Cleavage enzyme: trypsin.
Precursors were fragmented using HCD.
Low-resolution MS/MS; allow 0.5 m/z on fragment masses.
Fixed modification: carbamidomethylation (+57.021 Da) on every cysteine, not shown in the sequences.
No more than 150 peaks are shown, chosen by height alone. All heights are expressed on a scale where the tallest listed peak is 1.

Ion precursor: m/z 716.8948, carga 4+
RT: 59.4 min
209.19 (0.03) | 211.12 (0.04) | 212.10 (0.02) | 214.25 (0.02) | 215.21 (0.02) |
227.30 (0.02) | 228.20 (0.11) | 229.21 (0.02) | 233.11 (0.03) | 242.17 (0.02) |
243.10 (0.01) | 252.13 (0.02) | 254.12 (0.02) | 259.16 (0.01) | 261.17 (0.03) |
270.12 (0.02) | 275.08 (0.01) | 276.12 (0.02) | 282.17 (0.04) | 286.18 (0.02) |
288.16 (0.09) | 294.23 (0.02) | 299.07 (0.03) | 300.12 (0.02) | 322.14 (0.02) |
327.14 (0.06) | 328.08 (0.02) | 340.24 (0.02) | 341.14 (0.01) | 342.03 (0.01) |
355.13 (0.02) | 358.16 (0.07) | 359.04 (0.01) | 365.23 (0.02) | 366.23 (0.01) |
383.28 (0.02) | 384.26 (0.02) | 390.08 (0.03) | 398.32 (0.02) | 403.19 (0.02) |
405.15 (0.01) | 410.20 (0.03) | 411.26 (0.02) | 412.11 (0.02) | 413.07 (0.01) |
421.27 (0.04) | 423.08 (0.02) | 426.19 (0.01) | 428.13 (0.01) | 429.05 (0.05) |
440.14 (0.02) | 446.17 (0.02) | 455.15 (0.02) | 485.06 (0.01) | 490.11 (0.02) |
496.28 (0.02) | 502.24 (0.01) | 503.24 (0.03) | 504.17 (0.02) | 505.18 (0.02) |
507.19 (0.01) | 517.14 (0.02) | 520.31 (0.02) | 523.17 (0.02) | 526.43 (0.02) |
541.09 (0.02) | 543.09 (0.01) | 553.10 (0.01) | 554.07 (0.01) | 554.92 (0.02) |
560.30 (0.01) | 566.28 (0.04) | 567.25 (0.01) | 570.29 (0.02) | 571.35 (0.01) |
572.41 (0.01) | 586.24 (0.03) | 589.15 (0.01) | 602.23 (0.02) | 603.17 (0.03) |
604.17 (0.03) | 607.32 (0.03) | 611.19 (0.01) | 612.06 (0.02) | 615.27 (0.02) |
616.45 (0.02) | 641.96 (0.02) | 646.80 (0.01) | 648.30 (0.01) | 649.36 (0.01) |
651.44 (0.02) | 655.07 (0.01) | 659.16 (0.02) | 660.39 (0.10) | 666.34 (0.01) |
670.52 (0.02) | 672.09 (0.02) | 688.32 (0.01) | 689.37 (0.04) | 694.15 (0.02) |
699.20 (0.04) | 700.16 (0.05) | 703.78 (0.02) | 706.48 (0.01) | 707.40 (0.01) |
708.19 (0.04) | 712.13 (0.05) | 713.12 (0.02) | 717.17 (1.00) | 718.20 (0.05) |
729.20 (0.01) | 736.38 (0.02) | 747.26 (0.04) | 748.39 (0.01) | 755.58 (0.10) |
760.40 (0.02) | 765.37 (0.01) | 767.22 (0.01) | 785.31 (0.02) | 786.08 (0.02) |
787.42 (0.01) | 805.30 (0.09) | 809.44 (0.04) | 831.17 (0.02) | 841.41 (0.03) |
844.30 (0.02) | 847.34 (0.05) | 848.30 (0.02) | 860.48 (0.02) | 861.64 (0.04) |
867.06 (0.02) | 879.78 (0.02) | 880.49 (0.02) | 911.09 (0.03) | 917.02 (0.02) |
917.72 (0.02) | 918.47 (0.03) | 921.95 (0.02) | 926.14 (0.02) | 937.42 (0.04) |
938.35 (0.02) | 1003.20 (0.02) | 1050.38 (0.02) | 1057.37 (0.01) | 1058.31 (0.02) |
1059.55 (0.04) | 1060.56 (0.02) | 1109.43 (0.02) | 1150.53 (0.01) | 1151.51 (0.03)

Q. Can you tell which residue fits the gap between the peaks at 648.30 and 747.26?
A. The peaks are 98.96 apart, matching valine (V) with residue mass 99.07.

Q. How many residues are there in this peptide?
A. It contains 25 residues.

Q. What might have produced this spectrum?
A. LNVLAHVLGKPYEIIFSEFQHAPNK
Estimated probability: 0.99
Not ruled out: none in contention

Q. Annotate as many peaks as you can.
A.
- 261.17: y2
- 358.16: y3
- 429.05: y4
- 566.28: y5
- 841.41: y7
- 421.27: y7++
- 1057.37: y9
- 861.64: y14++
- 607.32: y15+++
- 1003.20: y17++
- 1059.55: y18++
- 809.44: y21+++
- 228.20: b2
- 327.14: b3
- 440.14: b4
- 648.30: b6
- 747.26: b7
- 860.48: b8
- 831.17: b15++
- 359.04: y3 13C
- 567.25: y5 13C
- 748.39: b7 13C

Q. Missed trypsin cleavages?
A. Zero.

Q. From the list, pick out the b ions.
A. b2, b3, b4, b6, b7, b8 and b15.

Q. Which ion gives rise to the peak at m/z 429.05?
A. m/z 429.05 is due to y4, that is, the last 4 residues (APNK), charge 1+.